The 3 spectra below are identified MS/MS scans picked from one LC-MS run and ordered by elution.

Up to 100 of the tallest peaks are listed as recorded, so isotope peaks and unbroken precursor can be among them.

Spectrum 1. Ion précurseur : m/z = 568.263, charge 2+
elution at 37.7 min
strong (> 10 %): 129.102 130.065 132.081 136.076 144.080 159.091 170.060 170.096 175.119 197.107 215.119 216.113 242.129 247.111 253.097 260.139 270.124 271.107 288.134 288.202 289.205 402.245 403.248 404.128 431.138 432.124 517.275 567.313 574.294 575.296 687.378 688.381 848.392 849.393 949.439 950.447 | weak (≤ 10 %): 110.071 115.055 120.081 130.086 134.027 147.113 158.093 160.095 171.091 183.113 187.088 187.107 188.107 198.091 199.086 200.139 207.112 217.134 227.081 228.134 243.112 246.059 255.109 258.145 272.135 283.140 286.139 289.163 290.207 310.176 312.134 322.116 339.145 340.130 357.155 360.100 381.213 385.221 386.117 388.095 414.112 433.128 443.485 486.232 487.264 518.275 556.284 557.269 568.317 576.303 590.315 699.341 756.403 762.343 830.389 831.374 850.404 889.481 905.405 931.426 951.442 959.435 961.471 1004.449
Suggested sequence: WTC[Carbamidomethyl]IGDLNR selected as M+1 (prob. 90%)
Peak annotations:
mz,ion
158.093,y1-NH3
159.091,imm W
160.095,imm W iso1
175.119,y1
200.139,internal-LN-CO
228.134,internal-LN
260.139,a2
270.124,b2-H2O
272.135,y2-NH3
286.139,internal-IGD
288.134,b2
289.163,y2
385.221,y3-NH3
402.245,y3
403.248,y3 iso1
517.275,y4
518.275,y4 iso1
556.284,y5-H2O
557.269,y5-NH3
574.294,y5
575.296,y5 iso1
576.303,y5 iso2
687.378,y6
688.381,y6 iso1
830.389,y7-NH3
931.426,y8-NH3

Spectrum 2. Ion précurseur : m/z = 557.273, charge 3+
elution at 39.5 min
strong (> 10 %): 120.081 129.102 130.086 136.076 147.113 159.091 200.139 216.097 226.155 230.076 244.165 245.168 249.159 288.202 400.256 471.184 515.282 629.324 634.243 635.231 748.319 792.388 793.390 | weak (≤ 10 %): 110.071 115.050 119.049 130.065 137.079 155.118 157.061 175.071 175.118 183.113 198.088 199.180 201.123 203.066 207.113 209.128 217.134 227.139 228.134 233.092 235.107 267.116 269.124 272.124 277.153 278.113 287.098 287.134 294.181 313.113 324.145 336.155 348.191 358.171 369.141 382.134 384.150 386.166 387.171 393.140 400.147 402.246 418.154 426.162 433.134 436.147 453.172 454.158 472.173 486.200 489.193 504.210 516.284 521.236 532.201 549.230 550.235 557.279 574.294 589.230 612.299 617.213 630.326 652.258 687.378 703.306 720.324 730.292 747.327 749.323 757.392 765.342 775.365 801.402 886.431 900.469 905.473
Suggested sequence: SN[Deamidated]NTAYLIYNDGVPK (prob. 95%)
Peak annotations:
mz,ion
129.102,y1-H2O
130.086,y1-NH3
136.076,imm Y
137.079,imm Y iso1
147.113,y1
175.071,a2
198.088,internal-NT-H2O
203.066,b2
207.113,internal-AY-CO
216.097,internal-NT
226.155,y2-H2O
227.139,y2-NH3
230.076,internal-N[Deamidated]N
235.107,internal-AY
244.165,y2
245.168,y2 iso1
249.159,internal-YL-CO
269.124,internal-NTA-H2O
272.124,internal-DGV
277.153,internal-YL
278.113,internal-YN
287.098,internal-NDG
287.134,internal-NTA
336.155,internal-TAY
348.191,internal-AYL
386.166,internal-NDGV
387.171,internal-NDGV iso1
393.140,internal-YND
400.147,b4-H2O
400.256,y4
418.154,b4
471.184,b5-H2O
489.193,b5
515.282,y5
516.284,y5 iso1
612.299,y6-NH3
629.324,y6
630.326,y6 iso1
634.243,b6-H2O
635.231,b6-NH3
652.258,b6
747.327,b7-H2O
748.319,b7-NH3
749.323,b7-NH3 iso1
765.342,b7
775.365,y7-NH3
792.388,y7
793.390,y7 iso1
905.473,y8

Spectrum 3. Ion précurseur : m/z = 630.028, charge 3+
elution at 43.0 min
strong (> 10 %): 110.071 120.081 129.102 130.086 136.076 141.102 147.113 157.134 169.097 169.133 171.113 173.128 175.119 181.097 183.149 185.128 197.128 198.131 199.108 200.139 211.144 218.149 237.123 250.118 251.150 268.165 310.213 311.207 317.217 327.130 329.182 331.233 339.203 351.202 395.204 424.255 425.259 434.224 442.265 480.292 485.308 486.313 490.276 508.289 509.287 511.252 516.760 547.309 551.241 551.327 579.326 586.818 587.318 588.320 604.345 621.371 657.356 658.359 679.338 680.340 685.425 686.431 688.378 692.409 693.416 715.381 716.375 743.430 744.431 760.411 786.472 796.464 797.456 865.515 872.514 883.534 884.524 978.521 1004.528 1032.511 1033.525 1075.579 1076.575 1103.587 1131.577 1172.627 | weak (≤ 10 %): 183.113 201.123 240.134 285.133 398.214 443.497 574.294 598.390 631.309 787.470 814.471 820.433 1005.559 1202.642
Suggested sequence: ALGSLHLPTNPTSLPAVAK selected as M+1 (prob. 90%)
Peak annotations:
mz,ion
110.071,imm H
129.102,y1-H2O
130.086,y1-NH3
147.113,y1
157.134,a2
185.128,b2
200.139,y2-H2O
201.123,y2-NH3
218.149,y2
268.165,internal-PAV
317.217,y3
329.182,b4
339.203,internal-PAVA
395.204,internal-GSLH
424.255,b5-H2O
425.259,b5-H2O iso1
442.265,b5
485.308,y5
486.313,y5 iso1
511.252,internal-PTNPT
551.327,a6
579.326,b6
598.390,y6
685.425,y7
686.431,y7 iso1
692.409,b7
693.416,b7 iso1
786.472,y8
787.470,y8 iso1
865.515,y9-H2O
883.534,y9
1202.642,b12

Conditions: The material is from Homo sapiens. Peptides were produced with trypsin as the protease. The experiment used HCD for fragmentation.